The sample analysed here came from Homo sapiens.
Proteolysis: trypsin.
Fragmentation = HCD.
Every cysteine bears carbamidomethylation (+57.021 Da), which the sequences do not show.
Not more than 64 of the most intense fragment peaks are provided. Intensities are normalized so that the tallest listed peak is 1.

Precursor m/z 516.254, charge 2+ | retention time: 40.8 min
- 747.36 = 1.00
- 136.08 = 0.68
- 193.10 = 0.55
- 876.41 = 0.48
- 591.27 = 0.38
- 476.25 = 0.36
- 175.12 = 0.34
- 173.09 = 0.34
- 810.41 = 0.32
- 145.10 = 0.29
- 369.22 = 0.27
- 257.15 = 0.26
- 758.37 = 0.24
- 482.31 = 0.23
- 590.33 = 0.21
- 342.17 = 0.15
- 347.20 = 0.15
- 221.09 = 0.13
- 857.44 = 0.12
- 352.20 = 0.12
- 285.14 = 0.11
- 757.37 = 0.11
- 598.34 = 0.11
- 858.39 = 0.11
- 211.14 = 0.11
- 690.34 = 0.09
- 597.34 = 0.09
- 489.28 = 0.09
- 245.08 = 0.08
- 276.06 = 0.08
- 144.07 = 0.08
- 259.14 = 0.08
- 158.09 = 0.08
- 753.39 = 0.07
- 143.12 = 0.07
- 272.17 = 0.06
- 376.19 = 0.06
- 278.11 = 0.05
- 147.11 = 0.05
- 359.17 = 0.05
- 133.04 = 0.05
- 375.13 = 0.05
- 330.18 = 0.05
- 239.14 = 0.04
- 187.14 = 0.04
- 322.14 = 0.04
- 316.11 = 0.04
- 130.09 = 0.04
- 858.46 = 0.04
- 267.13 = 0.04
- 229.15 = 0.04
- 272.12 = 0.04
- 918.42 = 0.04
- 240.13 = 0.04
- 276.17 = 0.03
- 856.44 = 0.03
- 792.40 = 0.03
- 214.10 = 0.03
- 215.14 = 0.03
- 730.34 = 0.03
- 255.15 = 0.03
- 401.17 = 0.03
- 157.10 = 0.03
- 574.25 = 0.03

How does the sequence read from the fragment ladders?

Precursor m/z = 516.254, charge = 2+, neutral mass = 1030.493 Da.

With water plus a proton (19.018) as the starting point, the y ladder from the C-terminus reads:
y1 175.12: +156.10 = R
y2 276.17: +101.05 = T
y3 347.20: +71.03 = A
y4 476.25: +129.05 = E
y5 591.27: +115.02 = D
y6 690.34: +99.07 = V
y7 747.36: +57.02 = G
y8 876.41: +129.05 = E
Subtracting the last y ion from MH+: 155.09 = L/I with the terminal +42.01

b ions, from the N-terminus, starting at a proton (1.007):
b2 285.14: +284.13 = a gap that fits F + H (order open)
b3 342.17: +57.03 = G

So the match is [Acetyl]-LEGVDEATR, and its mass works out to 1030.493 Da. Caveat: nothing in these steps tells L from I.

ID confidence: 0.99
Matched peaks:
- 145.10: internal-AT-CO
- 157.10: internal-GV
- 158.09: y1-NH3
- 173.09: internal-AT
- 175.12: y1
- 245.08: internal-DE
- 257.15: a2
- 259.14: y2-NH3
- 267.13: b2-H2O
- 272.12: internal-GVD
- 276.17: y2
- 285.14: b2
- 316.11: internal-DEA
- 330.18: y3-NH3
- 342.17: b3
- 347.20: y3
- 401.17: internal-EGVD
- 476.25: y4
- 574.25: y5-NH3
- 591.27: y5
- 690.34: y6
- 730.34: y7-NH3
- 747.36: y7
- 858.39: y8-H2O
- 876.41: y8